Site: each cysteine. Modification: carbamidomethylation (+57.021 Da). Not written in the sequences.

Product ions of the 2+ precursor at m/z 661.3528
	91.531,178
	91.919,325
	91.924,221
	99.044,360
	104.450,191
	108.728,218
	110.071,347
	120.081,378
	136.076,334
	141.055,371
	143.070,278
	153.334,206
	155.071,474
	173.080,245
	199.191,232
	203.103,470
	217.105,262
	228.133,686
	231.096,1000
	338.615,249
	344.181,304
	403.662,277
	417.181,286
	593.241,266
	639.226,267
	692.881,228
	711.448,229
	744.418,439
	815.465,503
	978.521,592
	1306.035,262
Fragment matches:
b2	231.10
y8	978.52
y7	815.47
a2	203.10
y6	744.42
imm Y	136.08
b3	344.18
Suggested sequence: TELYAVIDIER
Probability correct: 90%
Other possibilities: none close
PTMs: none | Formula: C59H96N14O20 | Monoisotopic mass: 1320.6925 Da | Error: -1.1 ppm | Bonds covered: 4 of 10 | From protein: Fibroblast growth factor receptor substrate 2 (FRS2, Q8WU20) | Residues: 468-478 | Observed mass: 1320.691 Da | Order not shown by the fragments: T1-E2, V6-R11

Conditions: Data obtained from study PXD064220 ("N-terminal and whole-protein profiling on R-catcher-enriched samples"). The sample was sourced from Homo sapiens. The sample: material: cell line lysate, R-catcher-enriched proteins; treatment: R-catcher pull-down (N-terminal arginylation binder); extract: whole-protein tryptic digest, high-pH RPLC fractionated; fraction: high-pH fraction 12. Enzymatic digestion was performed using trypsin. Recorded with HCD fragmentation (instrument: Q Exactive).